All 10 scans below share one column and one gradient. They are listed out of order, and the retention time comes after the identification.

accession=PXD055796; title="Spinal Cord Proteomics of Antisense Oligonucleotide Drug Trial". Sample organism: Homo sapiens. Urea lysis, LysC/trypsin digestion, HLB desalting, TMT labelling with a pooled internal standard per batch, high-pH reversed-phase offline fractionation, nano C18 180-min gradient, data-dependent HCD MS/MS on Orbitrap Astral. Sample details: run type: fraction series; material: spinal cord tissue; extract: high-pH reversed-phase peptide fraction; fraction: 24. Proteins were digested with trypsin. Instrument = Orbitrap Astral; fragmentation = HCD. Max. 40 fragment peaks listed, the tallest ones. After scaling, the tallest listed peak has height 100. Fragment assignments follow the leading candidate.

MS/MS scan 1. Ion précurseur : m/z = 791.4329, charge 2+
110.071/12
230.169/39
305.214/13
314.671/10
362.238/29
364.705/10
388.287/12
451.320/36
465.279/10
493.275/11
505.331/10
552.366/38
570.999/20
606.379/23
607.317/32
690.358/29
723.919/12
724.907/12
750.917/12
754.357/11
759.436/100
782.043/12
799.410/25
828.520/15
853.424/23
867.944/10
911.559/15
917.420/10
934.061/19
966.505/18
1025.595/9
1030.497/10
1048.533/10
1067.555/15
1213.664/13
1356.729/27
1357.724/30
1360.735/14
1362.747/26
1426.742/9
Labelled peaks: cleaved tag at 305.214, b1 at 362.238, y1 at 451.320, a2 at 465.279, b2 at 493.275, y2 at 552.366, b3 at 607.317, b4-CH4SO at 690.358, b4 at 754.357, prec-CH4SO^2 at 759.436, y4 at 828.520, b5-CH4SO at 853.424, b5 at 917.420, b6-CH4SO at 966.505, y6-CH4SO at 1025.595, b6 at 1030.497, b7-CH4SO at 1067.555
Interpretation: [+304.2071]-GMNM[+15.9949]YLTK[+304.2071]
Chance of being right: 99%
Competing matches: none found
RT (min): 5.3

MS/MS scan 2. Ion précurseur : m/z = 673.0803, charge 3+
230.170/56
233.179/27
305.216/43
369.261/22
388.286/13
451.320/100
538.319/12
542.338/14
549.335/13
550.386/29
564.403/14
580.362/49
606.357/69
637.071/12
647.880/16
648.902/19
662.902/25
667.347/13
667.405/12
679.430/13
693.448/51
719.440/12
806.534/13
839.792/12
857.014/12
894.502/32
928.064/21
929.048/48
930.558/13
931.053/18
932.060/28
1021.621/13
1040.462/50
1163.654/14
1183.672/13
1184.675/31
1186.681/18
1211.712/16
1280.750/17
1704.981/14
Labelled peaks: cleaved tag at 305.216, b1^2 at 369.261, y1 at 451.320, b4^2 at 549.335, y2 at 580.362, b5^2 at 606.357, b6^2 at 662.902, prec-NH3^3 at 667.405, y3 at 693.448, b7^2 at 719.440, y4 at 806.534, y6 at 1021.621, b5 at 1211.712
Interpretation: [+304.2071]-K[+304.2071]VC[+57.0215]TNIIEK[+304.2071]
Chance of being right: 99%
Competing matches: none found
RT (min): 5.0

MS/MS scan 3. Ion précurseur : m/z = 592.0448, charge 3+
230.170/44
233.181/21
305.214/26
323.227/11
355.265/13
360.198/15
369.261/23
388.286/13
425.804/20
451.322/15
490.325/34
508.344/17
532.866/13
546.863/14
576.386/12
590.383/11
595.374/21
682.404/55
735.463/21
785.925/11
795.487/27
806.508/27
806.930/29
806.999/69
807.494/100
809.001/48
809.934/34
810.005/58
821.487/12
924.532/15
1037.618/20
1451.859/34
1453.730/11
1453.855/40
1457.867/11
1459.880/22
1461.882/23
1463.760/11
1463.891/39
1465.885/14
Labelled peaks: cleaved tag at 305.214, b1^2 at 369.261, b2^2 at 425.804, y1 at 451.322, b3^2 at 490.325, y2 at 508.344, b4^2 at 546.863, b5^2 at 590.383, y3 at 595.374, y4 at 682.404, y5 at 795.487, y6 at 924.532, y7 at 1037.618
Interpretation: [+304.2071]-K[+304.2071]LEISSGK[+304.2071]
Chance of being right: 99%
Competing matches: none found
RT (min): 4.0

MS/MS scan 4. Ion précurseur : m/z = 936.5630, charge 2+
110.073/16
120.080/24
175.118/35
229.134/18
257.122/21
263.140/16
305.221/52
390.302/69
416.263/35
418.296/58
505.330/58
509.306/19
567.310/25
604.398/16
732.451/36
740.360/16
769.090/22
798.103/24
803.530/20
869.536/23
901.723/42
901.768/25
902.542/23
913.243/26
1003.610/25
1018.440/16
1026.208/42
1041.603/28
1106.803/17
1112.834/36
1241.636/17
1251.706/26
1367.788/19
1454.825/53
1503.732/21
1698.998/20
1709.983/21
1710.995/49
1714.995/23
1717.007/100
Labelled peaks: y1 at 175.118, a1 at 390.302, b1 at 418.296, b2 at 505.330, int(PALNL) at 509.306, b3 at 604.398, b4 at 732.451, b7 at 1003.610, y10 at 1041.603, y12-NH3 at 1251.706, y13 at 1367.788, y14 at 1454.825
Interpretation: [+304.2071]-ISVQVATPALNLSVR
Chance of being right: 99%
Competing matches: none found
RT (min): 11.6

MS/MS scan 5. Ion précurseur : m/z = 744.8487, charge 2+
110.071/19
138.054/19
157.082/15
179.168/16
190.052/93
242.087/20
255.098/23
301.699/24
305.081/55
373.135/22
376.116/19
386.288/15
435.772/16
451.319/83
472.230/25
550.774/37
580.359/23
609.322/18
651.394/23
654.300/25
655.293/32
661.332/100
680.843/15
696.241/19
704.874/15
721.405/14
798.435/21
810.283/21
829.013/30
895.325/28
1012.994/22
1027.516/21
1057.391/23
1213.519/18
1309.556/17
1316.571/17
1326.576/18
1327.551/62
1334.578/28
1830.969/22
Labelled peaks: b1 at 190.052, b2 at 305.081, b3 at 376.116, y1 at 451.319, y2 at 580.359
Interpretation: [+42.0106]-M[+15.9949]DAVDATM[+15.9949]EK[+304.2071]
Chance of being right: 95%
Competing matches: none found
RT (min): 3.2

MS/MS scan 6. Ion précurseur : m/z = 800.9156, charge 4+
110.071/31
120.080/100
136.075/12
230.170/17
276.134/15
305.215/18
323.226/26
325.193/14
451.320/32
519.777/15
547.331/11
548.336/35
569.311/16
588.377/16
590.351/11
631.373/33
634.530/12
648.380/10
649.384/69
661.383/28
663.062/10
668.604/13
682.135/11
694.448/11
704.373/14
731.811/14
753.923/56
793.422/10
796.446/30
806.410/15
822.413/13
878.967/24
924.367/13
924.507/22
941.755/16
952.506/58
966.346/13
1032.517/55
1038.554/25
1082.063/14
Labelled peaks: imm F at 120.080, imm Y at 136.075, int(FQ) at 276.134, cleaved tag at 305.215, y1 at 451.320, y7^2 at 547.331, b3 at 548.336, b4-H2O at 631.373, b4 at 649.384, y10^2 at 753.923, b5 at 796.446, y12^2 at 878.967, b6 at 924.507, y13^2 at 952.506, y14^2 at 1032.517, b7 at 1038.554, y15^2 at 1082.063
Interpretation: [+304.2071]-GSVTFQNVC[+57.0215]FSYPC[+57.0215]RPGFEVLK[+304.2071]
Chance of being right: 99%
Competing matches: none found
RT (min): 11.8

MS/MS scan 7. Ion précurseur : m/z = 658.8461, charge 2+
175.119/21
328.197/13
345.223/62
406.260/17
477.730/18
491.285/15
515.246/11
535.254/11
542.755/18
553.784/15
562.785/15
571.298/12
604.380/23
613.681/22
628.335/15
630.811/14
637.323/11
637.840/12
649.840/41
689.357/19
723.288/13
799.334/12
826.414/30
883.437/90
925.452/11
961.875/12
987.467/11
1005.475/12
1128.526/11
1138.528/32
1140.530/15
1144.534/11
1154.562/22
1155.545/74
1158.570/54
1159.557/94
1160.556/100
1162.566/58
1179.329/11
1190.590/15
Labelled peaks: y1 at 175.119, y3-NH3 at 328.197, y3 at 345.223, a1 at 406.260, b6-H2O^2 at 477.730, b7^2 at 515.246, b8-H2O^2 at 562.785, b3 at 628.335, prec-H2O^2 at 649.840, y6 at 689.357, y7 at 826.414, y8 at 883.437
Interpretation: [+304.2071]-EGHQSEGLR
Chance of being right: 99%
Competing matches: none found
RT (min): 1.4

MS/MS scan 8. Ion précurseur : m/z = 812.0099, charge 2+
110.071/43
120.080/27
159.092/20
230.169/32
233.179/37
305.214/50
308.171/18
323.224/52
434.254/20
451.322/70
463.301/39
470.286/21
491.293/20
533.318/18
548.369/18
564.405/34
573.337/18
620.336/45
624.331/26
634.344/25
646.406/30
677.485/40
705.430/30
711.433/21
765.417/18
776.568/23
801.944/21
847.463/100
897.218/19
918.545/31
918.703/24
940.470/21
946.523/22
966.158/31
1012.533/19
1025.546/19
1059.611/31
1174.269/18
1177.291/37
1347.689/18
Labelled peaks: imm W at 159.092, cleaved tag at 305.214, y1 at 451.322, a1 at 463.301, b1 at 491.293, y2 at 564.405, b2 at 620.336, y3 at 677.485, a3 at 705.430, y4 at 776.568, b4 at 847.463, b5 at 946.523, b6 at 1059.611
Interpretation: [+304.2071]-WEINVIIK[+304.2071]
Chance of being right: 99%
Competing matches: none found
RT (min): 12.7

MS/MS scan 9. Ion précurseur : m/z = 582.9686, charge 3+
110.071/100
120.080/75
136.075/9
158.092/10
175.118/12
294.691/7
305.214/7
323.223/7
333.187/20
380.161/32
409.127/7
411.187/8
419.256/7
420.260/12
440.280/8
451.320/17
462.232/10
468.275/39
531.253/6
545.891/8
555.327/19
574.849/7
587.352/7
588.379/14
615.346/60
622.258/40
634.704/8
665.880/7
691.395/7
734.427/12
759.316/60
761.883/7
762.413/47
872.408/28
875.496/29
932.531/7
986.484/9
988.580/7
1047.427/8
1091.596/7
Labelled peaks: imm H at 110.071, imm F at 120.080, imm Y at 136.075, y1-NH3 at 158.092, y1 at 175.118, cleaved tag at 305.214, y3 at 333.187, y6^2 at 380.161, a1 at 440.280, y4 at 462.232, b1 at 468.275, a2 at 587.352, b2 at 615.346, y5 at 622.258, a3 at 734.427, y6 at 759.316, b3 at 762.413, y7 at 872.408, b4 at 875.496, b5 at 988.580
Interpretation: [+304.2071]-YFFLIHC[+57.0215]EGTR
Chance of being right: 99%
Competing matches: none found
RT (min): 8.2

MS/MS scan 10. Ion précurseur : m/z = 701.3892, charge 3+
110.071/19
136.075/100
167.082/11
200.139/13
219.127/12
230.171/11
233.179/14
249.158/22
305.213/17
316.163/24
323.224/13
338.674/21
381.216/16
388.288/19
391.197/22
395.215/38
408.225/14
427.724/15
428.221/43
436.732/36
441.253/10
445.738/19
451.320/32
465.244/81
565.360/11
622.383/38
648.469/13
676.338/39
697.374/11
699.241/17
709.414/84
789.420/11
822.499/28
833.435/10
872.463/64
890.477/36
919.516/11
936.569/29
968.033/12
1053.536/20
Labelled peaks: imm Y at 136.075, cleaved tag at 305.213, int(YLN) at 391.197, y1 at 451.320, b1 at 465.244, y2 at 565.360, y3 at 622.383, b3 at 676.338, y4 at 709.414, b4 at 789.420, y5 at 822.499, b5-H2O at 872.463, b5 at 890.477, y6-NH3 at 919.516, b6 at 1053.536
Interpretation: [+304.2071]-C[+57.0215]PNLTYLNLSGNK[+304.2071]
Chance of being right: 99%
Competing matches: none found
RT (min): 9.1